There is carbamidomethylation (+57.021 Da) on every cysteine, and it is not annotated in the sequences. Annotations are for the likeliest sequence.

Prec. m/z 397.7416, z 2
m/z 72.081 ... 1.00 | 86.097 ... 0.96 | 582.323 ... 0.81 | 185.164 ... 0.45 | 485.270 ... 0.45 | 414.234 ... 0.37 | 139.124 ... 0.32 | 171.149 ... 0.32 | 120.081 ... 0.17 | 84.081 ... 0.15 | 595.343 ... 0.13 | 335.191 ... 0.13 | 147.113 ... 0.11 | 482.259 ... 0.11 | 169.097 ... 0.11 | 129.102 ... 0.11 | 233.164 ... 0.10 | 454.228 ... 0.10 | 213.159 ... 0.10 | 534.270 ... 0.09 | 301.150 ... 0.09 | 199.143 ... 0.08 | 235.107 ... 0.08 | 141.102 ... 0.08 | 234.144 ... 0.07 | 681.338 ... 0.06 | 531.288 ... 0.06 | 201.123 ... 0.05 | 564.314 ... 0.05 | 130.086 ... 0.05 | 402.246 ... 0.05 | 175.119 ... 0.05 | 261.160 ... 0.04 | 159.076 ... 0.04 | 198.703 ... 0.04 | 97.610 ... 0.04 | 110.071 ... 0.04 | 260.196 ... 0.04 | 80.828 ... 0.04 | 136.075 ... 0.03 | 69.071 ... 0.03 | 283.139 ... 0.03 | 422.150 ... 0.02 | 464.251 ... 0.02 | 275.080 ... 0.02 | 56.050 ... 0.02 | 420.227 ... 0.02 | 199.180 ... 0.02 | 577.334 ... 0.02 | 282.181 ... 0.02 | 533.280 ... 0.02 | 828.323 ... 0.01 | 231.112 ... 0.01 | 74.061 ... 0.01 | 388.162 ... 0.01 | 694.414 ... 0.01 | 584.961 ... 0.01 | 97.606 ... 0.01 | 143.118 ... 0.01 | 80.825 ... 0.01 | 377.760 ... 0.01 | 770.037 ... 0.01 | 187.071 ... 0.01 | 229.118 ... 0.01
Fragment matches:
mz,ion
147.113,y1 +K
301.150,y3 +N(-nh3)G
414.234,y4 +L
485.270,y5 +A
582.323,y6 +P
213.159,b2 +VI
129.102,y1-H2O
130.086,y1-NH3
283.139,y3-H2O
185.164,a2
141.102,internal PA-CO
169.097,internal PA
282.181,internal IPA
72.081,imm. V
84.081,imm. K-NH3
86.097,imm. L/I
Sequence: VIPALN(-nh3)GK (moderate, 65%)

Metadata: Source organism: Schistosoma mansoni. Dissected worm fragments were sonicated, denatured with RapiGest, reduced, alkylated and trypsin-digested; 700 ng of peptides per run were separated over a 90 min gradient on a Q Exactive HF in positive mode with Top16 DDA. Conditions of this sample: material: esophageal fragment of adult worm; time: adult, 45 days after mouse infection. Protease: trypsin. Analysis was carried out on Q Exactive HF.